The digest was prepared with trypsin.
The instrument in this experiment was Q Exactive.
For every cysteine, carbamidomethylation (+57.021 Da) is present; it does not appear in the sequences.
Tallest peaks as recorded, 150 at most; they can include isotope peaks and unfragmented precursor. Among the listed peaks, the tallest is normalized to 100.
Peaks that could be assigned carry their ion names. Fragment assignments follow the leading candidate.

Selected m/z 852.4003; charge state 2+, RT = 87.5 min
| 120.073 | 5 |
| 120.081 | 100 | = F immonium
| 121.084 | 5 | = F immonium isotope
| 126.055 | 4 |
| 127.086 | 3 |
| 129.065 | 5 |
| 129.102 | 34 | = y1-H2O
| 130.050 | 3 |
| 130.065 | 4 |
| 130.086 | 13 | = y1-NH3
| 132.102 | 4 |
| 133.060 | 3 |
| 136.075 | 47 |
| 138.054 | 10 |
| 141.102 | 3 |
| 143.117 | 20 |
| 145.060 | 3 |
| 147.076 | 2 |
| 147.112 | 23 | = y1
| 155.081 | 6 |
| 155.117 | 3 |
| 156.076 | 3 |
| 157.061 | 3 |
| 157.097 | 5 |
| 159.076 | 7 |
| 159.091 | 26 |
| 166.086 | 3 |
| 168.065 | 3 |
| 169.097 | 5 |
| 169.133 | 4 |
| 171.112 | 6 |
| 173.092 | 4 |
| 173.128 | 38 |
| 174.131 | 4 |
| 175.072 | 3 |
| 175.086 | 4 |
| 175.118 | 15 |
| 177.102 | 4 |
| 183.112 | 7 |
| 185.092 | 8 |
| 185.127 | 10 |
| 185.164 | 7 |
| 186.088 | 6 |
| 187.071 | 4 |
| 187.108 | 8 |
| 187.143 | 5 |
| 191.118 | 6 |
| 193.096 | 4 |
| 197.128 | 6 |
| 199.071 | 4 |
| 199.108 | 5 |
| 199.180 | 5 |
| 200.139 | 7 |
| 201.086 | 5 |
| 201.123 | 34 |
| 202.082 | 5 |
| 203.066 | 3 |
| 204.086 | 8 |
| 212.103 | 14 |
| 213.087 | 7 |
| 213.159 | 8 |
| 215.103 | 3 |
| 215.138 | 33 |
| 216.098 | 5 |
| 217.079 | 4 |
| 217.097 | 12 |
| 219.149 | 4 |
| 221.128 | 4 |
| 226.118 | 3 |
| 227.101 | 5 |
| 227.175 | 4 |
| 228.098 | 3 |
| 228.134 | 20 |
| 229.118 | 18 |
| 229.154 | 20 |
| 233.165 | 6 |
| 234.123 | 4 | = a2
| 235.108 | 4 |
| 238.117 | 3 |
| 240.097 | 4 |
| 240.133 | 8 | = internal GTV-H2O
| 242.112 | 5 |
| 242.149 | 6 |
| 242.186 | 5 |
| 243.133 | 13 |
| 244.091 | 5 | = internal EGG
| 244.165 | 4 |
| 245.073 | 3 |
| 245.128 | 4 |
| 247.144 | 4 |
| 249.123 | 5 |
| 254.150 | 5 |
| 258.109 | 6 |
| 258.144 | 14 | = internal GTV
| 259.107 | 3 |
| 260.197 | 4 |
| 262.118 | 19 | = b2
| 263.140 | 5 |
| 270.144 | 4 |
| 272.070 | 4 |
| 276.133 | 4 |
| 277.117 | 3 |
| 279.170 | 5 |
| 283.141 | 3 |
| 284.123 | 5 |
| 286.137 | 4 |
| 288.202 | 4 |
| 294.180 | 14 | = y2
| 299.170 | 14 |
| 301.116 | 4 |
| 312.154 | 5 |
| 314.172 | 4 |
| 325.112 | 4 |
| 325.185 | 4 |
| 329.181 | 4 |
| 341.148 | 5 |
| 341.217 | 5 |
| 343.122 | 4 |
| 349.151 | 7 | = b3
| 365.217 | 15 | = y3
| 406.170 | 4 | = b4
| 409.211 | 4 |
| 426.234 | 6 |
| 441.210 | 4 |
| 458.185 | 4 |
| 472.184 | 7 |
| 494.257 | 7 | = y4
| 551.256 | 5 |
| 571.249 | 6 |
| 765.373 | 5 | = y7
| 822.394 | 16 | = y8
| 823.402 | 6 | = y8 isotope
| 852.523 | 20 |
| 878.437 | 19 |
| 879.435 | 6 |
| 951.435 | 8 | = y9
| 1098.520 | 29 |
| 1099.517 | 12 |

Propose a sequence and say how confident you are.
FNSGTVFEGGDVEAFK
Assignment confidence: 0.99
Not ruled out: none

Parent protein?
N-acyl-aromatic-L-amino acid amidohydrolase (carboxylate-forming) B (acy3.2, Q6DHQ3), residues 209 to 224.

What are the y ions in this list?
y1, y2, y3, y4, y7, y8 and y9.

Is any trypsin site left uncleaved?
None.